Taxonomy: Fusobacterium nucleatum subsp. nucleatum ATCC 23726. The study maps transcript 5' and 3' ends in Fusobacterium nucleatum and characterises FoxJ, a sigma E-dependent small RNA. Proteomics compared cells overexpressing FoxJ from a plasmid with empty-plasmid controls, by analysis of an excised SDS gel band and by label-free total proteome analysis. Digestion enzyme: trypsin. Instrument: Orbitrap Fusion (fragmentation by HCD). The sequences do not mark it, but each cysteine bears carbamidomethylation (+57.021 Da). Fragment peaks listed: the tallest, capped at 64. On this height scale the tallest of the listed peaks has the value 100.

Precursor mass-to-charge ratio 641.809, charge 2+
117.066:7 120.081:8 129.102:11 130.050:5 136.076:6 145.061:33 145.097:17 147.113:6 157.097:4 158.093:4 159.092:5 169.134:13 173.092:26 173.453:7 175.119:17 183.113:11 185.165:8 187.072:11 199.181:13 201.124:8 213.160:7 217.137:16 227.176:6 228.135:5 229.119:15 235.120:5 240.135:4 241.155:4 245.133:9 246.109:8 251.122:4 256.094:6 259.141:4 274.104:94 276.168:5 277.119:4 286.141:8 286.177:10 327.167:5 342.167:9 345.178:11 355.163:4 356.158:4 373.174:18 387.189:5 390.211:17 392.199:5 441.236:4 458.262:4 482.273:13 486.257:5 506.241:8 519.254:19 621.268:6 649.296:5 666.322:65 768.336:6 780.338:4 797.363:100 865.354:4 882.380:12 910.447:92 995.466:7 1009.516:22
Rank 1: SGEVLMFENTR (confidence 0.99)
Calculated monoisotopic mass: 1281.6023 Da
Bonds covered: 9 of 10
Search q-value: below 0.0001
Organism: Fusobacterium nucleatum
Order not fixed by the main ion series: S1-G2
Fragment assignments: 117.066 a2; 120.081 imm F; 145.061 b2; 158.093 y1-NH3; 175.119 y1; 185.165 int VL-CO; 187.072 int GE; 201.124 int EV-CO; 213.160 int VL; 217.137 int LM-CO; 229.119 int EV; 245.133 int LM; 246.109 a3; 256.094 b3-H2O; 259.141 y2-NH3; 274.104 b3; 276.168 y2; 277.119 int FE; 286.141 int GEV; 345.178 a4; 355.163 b4-H2O; 373.174 b4; 390.211 y3; 458.262 a5; 486.257 b5; 519.254 y4; 649.296 y5-NH3; 666.322 y5; 780.338 y6-NH3; 797.363 y6; 910.447 y7; 1009.516 y8
Probably mixed in: TAIINFDNNMK (2+, m/z 640.82): 147.113 y1; 173.092 b2; 286.177 b3; 392.199 y3; 506.241 y4; 621.268 y5; 768.336 y6; 882.380 y7; 995.466 y8